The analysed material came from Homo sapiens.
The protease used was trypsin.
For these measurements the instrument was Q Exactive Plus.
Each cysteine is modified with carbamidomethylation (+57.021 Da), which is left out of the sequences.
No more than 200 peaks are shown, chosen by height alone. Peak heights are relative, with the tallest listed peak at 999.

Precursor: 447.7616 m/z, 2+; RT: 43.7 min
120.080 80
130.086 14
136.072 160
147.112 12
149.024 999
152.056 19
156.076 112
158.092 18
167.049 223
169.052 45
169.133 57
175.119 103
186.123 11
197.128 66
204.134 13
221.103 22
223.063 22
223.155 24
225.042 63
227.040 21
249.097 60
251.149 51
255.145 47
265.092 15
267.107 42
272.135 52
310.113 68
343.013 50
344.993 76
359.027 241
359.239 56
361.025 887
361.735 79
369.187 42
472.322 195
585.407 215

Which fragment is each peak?
175.119 y1 +R, 359.239 y3 +LA, 472.322 y4 +L, 585.407 y5 +L, 310.113 b2 +KT[Phospho], 158.092 y1-NH3

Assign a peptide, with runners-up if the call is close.
- KT[Phospho]LLLAR (95%)

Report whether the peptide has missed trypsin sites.
Number missed: 1, directly after K1.

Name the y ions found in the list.
y1, y3, y4 and y5.